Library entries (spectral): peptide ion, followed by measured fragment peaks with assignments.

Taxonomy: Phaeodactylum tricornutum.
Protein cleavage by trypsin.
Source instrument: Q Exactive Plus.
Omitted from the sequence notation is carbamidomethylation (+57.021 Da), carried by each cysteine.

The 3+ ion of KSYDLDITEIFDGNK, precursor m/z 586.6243
<pre>
129.102 ... 100 [y1-H2O]
130.050 ... 7
130.086 ... 14 [y1-NH3]
136.076 ... 49 [Y immonium]
143.118 ... 76
147.113 ... 21 [y1]
155.082 ... 10
159.092 ... 10
171.112 ... 8
175.118 ... 25
178.086 ... 8
183.113 ... 11
185.128 ... 8
187.144 ... 9 [int IT-CO]
197.128 ... 24 [int IT-H2O]
199.180 ... 5
201.123 ... 45 [int DL-CO]
203.102 ... 17 [int TE-CO]
213.086 ... 5 [int TE-H2O]
215.139 ... 17 [int IT]
223.108 ... 73 [int SY-CO]
226.119 ... 16
228.134 ... 13
229.117 ... 21 [int DL]
231.097 ... 25 [int TE]
233.164 ... 12
235.107 ... 10 [int FD-CO]
240.134 ... 9
244.130 ... 11 [y2-NH3]
251.102 ... 13 [int SY]
261.156 ... 19 [y2]
263.103 ... 18 [int FD]
283.139 ... 12
318.177 ... 56 [y3]
344.146 ... 21 [int DLD]
344.182 ... 5 [int ITE]
366.130 ... 17 [int SYD]
433.204 ... 42 [y4]
434.162 ... 8
435.152 ... 10
446.273 ... 22
448.218 ... 5
494.224 ... 18 [b4]
507.208 ... 8 [int YDLD]
545.338 ... 12
580.272 ... 81 [y5]
589.299 ... 5 [b5-H2O]
594.242 ... 10
607.303 ... 21 [b5]
693.354 ... 42 [y6]
704.325 ... 14 [b6-H2O]
708.359 ... 7
722.333 ... 89 [b6]
759.467 ... 10
804.389 ... 12 [y7-H2O]
822.402 ... 28 [y7]
823.395 ... 8
830.509 ... 18
835.417 ... 23 [b7]
918.453 ... 13 [b8-H2O]
923.443 ... 22 [y8]
936.473 ... 10 [b8]
943.594 ... 11
1065.515 ... 15 [b9]
</pre>
Assignment confidence: 99%